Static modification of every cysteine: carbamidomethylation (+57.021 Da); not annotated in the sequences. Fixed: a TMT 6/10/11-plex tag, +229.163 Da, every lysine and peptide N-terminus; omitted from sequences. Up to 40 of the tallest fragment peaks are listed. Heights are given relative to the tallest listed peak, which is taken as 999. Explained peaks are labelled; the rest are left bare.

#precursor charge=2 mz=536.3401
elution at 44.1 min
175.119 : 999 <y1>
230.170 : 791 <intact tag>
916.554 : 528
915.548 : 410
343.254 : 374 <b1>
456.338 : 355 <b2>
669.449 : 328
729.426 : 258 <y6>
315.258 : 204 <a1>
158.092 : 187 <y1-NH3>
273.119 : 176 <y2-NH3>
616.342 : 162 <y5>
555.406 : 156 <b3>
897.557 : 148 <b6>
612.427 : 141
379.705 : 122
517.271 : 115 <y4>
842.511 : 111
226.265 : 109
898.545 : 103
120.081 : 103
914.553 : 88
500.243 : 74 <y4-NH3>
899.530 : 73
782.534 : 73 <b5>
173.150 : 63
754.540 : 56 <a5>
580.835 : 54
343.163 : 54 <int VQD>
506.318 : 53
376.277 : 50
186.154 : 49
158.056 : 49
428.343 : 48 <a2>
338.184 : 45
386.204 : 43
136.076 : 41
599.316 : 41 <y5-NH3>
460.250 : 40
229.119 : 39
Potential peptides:
* ILVVQDR, 95%
Mods: only the fixed ones
Molecular formula: C45[13C]4H87N12[15N]O13
Mass error: +0.5 ppm
Matched intensity: 62%
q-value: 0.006
Source protein: Nucleoside diphosphate-linked moiety X motif 6 (NUDT6, P53370)
Position in protein: 158-164

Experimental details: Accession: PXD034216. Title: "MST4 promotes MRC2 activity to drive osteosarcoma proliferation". Organism: Homo sapiens. Sample conditions: strain: SaOS-2; material: osteosarcoma cells; tmt mix: MST4 overexpression and empty vector control, three replicates each. The proteins were cleaved with trypsin. Fragmentation was carried out by HCD, with Orbitrap Fusion as the instrument.